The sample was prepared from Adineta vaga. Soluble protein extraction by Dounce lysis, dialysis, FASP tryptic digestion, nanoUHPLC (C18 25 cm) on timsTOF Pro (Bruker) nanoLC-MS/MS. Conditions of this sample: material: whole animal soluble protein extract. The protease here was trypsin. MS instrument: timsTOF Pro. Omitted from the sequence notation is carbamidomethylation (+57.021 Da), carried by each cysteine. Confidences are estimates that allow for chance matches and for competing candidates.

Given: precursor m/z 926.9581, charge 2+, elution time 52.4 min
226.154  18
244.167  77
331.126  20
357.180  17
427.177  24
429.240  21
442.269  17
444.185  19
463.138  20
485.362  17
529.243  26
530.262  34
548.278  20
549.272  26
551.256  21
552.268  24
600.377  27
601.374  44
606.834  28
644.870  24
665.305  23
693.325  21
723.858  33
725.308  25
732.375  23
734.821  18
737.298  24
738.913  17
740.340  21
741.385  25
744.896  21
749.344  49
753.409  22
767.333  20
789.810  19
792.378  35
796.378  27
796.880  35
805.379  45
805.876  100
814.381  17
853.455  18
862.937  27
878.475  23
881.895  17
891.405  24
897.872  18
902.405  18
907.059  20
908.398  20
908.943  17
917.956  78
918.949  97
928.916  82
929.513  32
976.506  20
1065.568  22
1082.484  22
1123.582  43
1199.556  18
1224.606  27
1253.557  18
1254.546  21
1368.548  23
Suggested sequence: EAFSLFDDRGDDKIPK (prob. 85%)
Molecular formula: C82H125N21O28 | Calculated monoisotopic mass: 1851.9003 Da | Precursor mass error: +0.7 ppm | Share of listed intensity explained: 24% | Cleavages seen: 4 of 15
Fragment annotation: 244.167 y2 | 600.377 y5 | 548.278 b5 | 1253.557 b11 | 1368.548 b12 | 805.379 b14++ | 226.154 y2-H2O | 530.262 b5-H2O | 740.340 b13-NH3++ | 796.378 b14-H2O++ | 796.880 b14-NH3++ | 917.956 p-H2O++ | 444.185 DDRG internal